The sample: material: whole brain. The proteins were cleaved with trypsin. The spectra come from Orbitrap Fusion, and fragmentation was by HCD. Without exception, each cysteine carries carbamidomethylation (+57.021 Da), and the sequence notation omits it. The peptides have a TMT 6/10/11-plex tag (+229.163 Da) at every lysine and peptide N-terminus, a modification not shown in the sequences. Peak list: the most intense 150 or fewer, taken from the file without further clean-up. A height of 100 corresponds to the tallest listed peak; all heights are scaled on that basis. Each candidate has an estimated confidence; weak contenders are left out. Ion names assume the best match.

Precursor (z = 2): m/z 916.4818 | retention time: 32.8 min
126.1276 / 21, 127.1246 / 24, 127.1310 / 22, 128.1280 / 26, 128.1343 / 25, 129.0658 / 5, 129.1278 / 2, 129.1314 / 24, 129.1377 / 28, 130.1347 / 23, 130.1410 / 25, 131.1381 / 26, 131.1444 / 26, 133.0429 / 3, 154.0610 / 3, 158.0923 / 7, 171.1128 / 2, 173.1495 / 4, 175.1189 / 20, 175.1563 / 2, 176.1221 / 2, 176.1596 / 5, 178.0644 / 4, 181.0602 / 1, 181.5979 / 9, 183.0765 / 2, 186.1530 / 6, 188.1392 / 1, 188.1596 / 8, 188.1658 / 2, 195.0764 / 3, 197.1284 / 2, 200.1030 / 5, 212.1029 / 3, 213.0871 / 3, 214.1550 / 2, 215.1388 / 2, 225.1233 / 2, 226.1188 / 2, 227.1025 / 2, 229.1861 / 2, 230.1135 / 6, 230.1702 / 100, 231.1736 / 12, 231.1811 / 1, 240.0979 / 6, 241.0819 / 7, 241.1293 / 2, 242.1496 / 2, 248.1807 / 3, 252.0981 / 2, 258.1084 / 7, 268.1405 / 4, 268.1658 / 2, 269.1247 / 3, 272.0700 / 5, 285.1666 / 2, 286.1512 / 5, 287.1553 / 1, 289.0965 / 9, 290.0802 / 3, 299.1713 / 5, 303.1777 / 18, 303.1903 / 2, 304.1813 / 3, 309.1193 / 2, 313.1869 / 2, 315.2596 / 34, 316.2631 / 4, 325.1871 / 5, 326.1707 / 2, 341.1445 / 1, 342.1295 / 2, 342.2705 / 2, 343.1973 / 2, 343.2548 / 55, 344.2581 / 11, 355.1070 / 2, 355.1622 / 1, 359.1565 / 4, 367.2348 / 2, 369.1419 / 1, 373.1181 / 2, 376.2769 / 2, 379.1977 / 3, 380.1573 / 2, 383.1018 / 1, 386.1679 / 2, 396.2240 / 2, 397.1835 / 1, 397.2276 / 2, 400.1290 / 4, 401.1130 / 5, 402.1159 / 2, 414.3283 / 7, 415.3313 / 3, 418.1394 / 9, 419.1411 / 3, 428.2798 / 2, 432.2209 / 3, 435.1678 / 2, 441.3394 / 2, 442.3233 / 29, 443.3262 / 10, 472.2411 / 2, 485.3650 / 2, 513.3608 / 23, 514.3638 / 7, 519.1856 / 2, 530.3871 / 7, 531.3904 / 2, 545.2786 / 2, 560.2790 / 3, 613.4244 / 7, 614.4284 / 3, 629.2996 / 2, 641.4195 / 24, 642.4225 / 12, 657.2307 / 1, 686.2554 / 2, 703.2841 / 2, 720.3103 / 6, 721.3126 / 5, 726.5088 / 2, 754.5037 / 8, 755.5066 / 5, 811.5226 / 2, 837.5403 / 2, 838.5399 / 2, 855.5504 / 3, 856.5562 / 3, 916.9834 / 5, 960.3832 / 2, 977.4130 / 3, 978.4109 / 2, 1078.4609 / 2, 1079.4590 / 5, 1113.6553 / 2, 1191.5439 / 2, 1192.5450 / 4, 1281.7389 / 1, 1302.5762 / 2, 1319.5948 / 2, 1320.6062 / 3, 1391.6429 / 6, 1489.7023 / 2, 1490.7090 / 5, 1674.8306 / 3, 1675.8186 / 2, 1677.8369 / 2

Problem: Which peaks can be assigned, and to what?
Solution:
tag ion: 230.1702
b1: 343.2548
a1: 315.2596
b2: 442.3233
reporter: 129.1377
reporter: 131.1381
reporter: 131.1444
reporter: 128.1280
reporter: 130.1410
reporter: 128.1343
b4: 641.4195
reporter: 127.1246
reporter: 129.1314
b3: 513.3608
reporter: 130.1347
reporter: 127.1310
reporter: 126.1276
y1: 175.1189
y2: 303.1777
b4 isotope: 642.4225
tag ion isotope: 231.1736
b1 isotope: 344.2581
b2 isotope: 443.3262
internal-QEC: 418.1394
internal-CQ: 289.0965
b5: 754.5037
y1-NH3: 158.0923
b3 isotope: 514.3638
a4: 613.4244
internal-QE: 258.1084
a2: 414.3283
internal-QE-H2O: 240.0979
internal-TQ: 230.1135
y5: 720.3103
internal-AQ: 200.1030
internal-EC-H2O: 272.0700
y5 isotope: 721.3126
internal-VAQ: 299.1713
y2-NH3: 286.1512
b5 isotope: 755.5066
internal-QLT-H2O: 325.1871
internal-QEC-H2O: 400.1290
a1 isotope: 316.2631
internal-TQE: 359.1565
imm C(cam): 133.0429
internal-TQ-H2O: 212.1029
y4: 560.2790
y2 isotope: 304.1813
a4 isotope: 614.4284
y7: 977.4130
a2 isotope: 415.3313
b6: 855.5504
y10 isotope: 1320.6062
y3: 432.2209
internal-QEC isotope: 419.1411
internal-EC: 290.0802
y2-H2O: 285.1666
internal-LT-H2O: 197.1284
a5: 726.5088
b6-H2O isotope: 838.5399
b6-H2O: 837.5403
internal-VA: 171.1128
y10: 1319.5948
internal-LT: 215.1388
y5-NH3: 703.2841
y8: 1078.4609
internal-AQL: 313.1869
y1 isotope: 176.1221
y7 isotope: 978.4109
internal-QL: 242.1496
a3: 485.3650
internal-QL-CO: 214.1550
y7-NH3: 960.3832
y12: 1489.7023
reporter: 129.1278
y10-NH3: 1302.5762
internal-QEQ: 386.1679
internal-TQEC: 519.1856
internal-LTQE: 472.2411
internal-QLT: 343.1973
y9: 1191.5439
internal-TQE-H2O: 341.1445
y2-NH3 isotope: 287.1553

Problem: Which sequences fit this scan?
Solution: LVAQLTQECQEQR (0.99)

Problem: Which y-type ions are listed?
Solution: y1, y2, y3, y4, y5, y7, y8, y9, y10 and y12.